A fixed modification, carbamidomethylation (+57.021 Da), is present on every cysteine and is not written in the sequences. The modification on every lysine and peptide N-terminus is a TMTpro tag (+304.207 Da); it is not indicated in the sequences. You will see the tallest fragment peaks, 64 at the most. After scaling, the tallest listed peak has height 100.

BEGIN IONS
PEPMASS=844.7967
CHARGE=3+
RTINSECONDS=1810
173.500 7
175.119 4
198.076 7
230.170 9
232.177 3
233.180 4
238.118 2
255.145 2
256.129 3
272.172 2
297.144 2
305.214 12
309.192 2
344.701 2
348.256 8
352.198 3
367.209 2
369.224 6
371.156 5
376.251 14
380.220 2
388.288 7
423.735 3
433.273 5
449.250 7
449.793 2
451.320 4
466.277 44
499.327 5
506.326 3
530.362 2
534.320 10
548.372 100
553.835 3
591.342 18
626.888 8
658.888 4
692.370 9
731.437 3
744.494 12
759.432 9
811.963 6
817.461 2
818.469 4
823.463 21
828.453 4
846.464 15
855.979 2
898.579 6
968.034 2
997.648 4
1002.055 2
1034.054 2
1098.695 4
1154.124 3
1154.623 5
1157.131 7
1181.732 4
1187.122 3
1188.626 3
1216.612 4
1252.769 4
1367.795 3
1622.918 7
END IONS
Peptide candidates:
1. AGTGPASPSADAM[Oxidation]TVKPPPR - confident, 99%
Modified residues: oxidation on M13 | Chemical formula: C97[13C]14H184N26[15N]4O34S | Explained intensity: 55% | Backbone bonds with an ion: 14 of 19 | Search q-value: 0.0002 | Source protein: Contactin-2 (Cntn2, P22063) | Residues: 896-915 | Taxon: Rattus norvegicus | Order not shown by the fragments: P5-A6, P8-D11, A12-M13
Identified fragments:
175.12 y_1 +R
272.17 y_2 +P
369.22 y_3 +P
466.28 y_4 +P
898.58 y_5 +K
449.79 y_5++
997.65 y_6 +V
499.33 y_6++
1098.70 y_7 +T
658.89 y_9++ +AM[Oxidation]
376.25 b_1 +A
433.27 b_2 +G
534.32 b_3 +T
591.34 b_4 +G
759.43 b_6 +PA
846.46 b_7 +S
1216.61 b_11
1034.05 b_16++
255.15 y_2-NH3
352.20 y_3-NH3
449.25 y_4-NH3
1181.73 y_8-CH4SO
1252.77 y_9-CH4SO
626.89 y_9-CH4SO++
1367.80 y_10-CH4SO
1622.92 y_13-CH4SO
828.45 b_7-H2O
348.26 a_1
506.33 a_3
731.44 a_6
818.47 a_7
823.46 prec-CH4SO+++
238.12 int(TGP-H2O)
256.13 int(TGP)
371.16 int(PSAD)
305.21 cleaved tag

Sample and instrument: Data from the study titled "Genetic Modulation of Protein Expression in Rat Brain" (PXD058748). The sample was taken from Rattus norvegicus. Conditions of this sample: material: whole brain. Digestion was done with trypsin. Measured on Orbitrap Fusion (HCD).